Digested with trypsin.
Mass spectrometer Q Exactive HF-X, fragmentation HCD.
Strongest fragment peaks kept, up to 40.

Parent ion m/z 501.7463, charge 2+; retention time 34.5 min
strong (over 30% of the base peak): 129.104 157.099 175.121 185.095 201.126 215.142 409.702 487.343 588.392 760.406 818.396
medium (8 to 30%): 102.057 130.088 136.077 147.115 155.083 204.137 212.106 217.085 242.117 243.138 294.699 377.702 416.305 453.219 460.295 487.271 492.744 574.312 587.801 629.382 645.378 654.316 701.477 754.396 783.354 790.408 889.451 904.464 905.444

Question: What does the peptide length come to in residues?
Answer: Number of residues: 9.

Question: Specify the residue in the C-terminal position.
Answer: K (lysine).

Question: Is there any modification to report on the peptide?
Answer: Yes. The peptide carries the following: oxidation on M4.

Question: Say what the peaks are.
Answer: 147.12: y1+ +K | 204.14: y2+ +G | 487.27: y4+ +PW | 818.40: y7+ +PM[+15.9949]S | 409.70: y7++ | 453.22: y8++ +S | 185.10: b2+ +PS | 129.10: y1-H2O+ | 130.09: y1-NH3+ | 754.40: y7-CH4SO+ | 377.70: y7-CH4SO++ | 157.10: a2+ | 492.74: prec-H2O++

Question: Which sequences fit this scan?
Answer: PSPM[+15.9949]SPWGK
Estimated probability: 0.98

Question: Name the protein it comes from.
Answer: Large ribosomal subunit protein uL2 (rplB, A0AB35G078, Leuconostoc gelidum), residues 244 to 252.